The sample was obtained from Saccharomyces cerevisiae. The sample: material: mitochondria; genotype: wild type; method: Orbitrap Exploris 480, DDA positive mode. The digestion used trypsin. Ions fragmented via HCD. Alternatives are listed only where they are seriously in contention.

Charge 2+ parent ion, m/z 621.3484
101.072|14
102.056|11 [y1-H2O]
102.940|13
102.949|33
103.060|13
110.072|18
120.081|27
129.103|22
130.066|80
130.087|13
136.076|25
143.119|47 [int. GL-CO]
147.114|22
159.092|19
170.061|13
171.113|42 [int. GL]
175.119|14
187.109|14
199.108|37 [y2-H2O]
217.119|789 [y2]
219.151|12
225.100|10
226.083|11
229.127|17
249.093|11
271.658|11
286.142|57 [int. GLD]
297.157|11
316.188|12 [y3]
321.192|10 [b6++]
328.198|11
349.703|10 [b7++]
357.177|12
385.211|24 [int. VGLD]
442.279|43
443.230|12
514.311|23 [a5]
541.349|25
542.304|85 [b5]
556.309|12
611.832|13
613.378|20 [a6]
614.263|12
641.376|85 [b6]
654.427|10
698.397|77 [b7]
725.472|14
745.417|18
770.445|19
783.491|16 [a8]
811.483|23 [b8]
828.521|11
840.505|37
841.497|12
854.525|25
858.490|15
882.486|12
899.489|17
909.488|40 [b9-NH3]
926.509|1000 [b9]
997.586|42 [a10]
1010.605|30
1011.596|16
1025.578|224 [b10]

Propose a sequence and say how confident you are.
1) RTANVVGLDVPT | near certain, 99%